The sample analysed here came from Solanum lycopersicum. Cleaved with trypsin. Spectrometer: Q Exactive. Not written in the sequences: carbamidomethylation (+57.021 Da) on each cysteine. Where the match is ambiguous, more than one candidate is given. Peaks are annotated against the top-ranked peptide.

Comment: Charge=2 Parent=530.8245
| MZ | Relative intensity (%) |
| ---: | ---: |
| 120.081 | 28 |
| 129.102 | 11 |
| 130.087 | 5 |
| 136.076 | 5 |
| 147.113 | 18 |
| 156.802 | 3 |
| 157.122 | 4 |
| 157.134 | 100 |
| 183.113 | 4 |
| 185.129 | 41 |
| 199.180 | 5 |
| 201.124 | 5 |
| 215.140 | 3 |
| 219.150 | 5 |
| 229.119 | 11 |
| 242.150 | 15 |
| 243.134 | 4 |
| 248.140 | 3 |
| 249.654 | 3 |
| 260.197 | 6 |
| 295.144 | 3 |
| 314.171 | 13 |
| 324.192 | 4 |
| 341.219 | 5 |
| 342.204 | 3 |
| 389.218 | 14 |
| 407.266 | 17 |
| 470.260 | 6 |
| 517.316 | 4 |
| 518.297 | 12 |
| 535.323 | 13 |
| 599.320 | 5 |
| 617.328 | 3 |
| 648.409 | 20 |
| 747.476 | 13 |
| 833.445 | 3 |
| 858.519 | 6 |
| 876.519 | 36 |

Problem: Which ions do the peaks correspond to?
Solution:
mz,ion
147.11,y1 +K
260.20,y2 +L
407.27,y3 +F
535.32,y4 +Q
648.41,y5 +I
747.48,y6 +V
876.52,y7 +E
185.13,b2 +AL
314.17,b3 +E
129.10,y1-H2O
130.09,y1-NH3
517.32,y4-H2O
518.30,y4-NH3
157.13,a2
201.12,int(EV-CO)
215.14,int(LE-CO)
229.12,int(EV)
242.15,int(IQ)
243.13,int(LE)
324.19,int(LEV-H2O)
341.22,int(VIQ)
342.20,int(LEV)
389.22,int(IQF)
470.26,int(EVIQ)
120.08,immonium F

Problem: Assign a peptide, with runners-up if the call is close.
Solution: ALEVIQFLK
Est. probability: 0.99
Other possibilities: none close

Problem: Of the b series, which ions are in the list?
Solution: b2 and b3.

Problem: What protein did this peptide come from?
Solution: HP domain-containing protein (LOC101268090, A0A3Q7GSF7), residues 192 to 200 (not unique: other genes encoding it, 1).

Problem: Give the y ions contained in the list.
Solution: y1, y2, y3, y4, y5, y6 and y7.

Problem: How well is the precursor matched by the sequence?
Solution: With a calculated m/z of 530.8237, the error comes to +1.5 ppm.